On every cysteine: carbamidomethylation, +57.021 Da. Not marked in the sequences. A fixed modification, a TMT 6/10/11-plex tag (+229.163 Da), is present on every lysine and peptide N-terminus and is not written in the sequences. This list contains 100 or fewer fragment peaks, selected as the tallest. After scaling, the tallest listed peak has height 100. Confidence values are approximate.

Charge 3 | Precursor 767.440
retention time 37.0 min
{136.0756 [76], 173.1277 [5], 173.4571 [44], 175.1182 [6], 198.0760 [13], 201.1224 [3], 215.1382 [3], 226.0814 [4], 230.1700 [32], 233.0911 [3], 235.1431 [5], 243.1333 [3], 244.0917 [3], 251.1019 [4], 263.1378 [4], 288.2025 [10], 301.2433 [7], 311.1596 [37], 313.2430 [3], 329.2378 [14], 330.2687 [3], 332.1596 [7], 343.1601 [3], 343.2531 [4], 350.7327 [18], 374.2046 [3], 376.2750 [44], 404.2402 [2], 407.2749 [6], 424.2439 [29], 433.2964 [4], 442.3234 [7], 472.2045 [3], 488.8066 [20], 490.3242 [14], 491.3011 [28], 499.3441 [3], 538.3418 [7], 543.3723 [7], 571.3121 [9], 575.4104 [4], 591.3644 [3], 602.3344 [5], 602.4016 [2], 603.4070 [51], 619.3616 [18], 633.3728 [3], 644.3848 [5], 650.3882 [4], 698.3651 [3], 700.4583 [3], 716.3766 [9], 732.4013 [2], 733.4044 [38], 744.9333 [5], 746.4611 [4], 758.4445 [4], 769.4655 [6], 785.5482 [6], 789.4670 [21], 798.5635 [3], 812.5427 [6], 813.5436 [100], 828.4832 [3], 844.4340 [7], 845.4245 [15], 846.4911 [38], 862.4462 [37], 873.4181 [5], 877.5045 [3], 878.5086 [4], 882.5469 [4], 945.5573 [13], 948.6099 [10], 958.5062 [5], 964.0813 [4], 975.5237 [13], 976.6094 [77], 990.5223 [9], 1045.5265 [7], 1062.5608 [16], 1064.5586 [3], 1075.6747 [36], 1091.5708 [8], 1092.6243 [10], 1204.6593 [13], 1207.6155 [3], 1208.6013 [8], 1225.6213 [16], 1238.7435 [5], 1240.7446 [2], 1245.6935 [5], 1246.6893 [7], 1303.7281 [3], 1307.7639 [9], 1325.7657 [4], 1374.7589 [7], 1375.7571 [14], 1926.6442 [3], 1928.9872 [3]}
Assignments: Y immonium (136.08), int SL-CO (173.13), int SL (201.12), int LE-CO (215.14), int EN-H2O (226.08), cleaved tag (230.17), int YS-H2O (233.09), int YV-CO (235.14), int LE (243.13), int EN (244.09), int YS (251.10), int YV (263.14), b1 (343.25), int PLY (374.20), y1 (376.28), b2 (490.32), y2 (491.30), a3 (575.41), y3-NH3 (602.33), b3 (603.41), y3 (619.36), b4 (700.46), y4-NH3 (716.38), y4 (733.40), a5 (785.55), b5 (813.54), y5-H2O (844.43), y5-NH3 (845.42), y5 (862.45), a6 (948.61), y6-NH3 (958.51), y6 (975.52), b6 (976.61), y7-NH3 (1045.53), y7 (1062.56), b7 (1075.67), y8-H2O (1207.62), y8-NH3 (1208.60), y8 (1225.62), b8 (1238.74), b9-H2O (1307.76), b9 (1325.77)
Best hit: LFLPLYVYSLENQDK 0.99
Modified residues: only the fixed ones; Molecular formula: C104[13C]8H172N20[15N]2O29; Theoretical neutral mass: 2299.2870 Da; Source protein: Protein CLEC16A (CLEC16A, Q2KHT3)
Another precursor seems to contribute: VLTPELYAELR, charge 2, m/z 766.95; its peaks: y1 (175.12), y2 (288.20), b2 (442.32), b3 (543.37), b5 (769.47), b6 (882.55), y8 (990.52), y9 (1091.57), y10 (1204.66), b9 (1245.69)

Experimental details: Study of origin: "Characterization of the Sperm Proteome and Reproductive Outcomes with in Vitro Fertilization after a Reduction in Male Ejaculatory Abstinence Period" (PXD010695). The origin of the sample is Homo sapiens. Conditions of this sample: material: sperm from semen; clinical group: normal. Digestion: trypsin. Spectra were acquired by HCD fragmentation; the instrument was Orbitrap Fusion.